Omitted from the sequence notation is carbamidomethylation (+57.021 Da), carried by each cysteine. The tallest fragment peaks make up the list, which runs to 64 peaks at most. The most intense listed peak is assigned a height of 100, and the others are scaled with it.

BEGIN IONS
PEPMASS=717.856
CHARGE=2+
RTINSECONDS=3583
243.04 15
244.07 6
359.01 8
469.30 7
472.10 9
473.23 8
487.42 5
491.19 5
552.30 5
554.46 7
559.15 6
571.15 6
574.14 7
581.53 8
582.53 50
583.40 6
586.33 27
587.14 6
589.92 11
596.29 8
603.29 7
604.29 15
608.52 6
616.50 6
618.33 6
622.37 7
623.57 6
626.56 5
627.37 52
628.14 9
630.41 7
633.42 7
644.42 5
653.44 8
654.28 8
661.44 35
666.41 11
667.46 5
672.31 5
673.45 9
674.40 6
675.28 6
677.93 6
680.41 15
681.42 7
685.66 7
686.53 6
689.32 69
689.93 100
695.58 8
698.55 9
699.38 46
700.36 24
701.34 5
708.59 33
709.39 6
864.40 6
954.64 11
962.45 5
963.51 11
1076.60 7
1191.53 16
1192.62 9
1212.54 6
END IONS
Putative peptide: DGWIVDYIHIFG
Posterior probability: 90%
PTMs: none; Chemical formula: C70H95N15O18; Cleavages seen: 7 of 11; Measured neutral mass: 1433.697 Da; Peptide ends: one end was not made by the enzyme; Order not fixed by the main ion series: D1-W3, D6-Y7, H9-I10
Ions assigned:
  359.01 b3
  472.10 b4
  571.15 b5
  586.33 y5
  587.14 y5 isotope
  680.41 b11++
  708.59 precursor-H2O++
  864.40 y7
  962.45 b8
  963.51 y8
  1076.60 y9
  1212.54 b10

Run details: The sample: run type: standard; material: synthetic tryptic peptide pool. The instrument was Orbitrap Fusion ETD, and the fragmentation method was CID. Fragment masses are of low resolution, good to about 0.5 m/z. Material: synthetic peptides.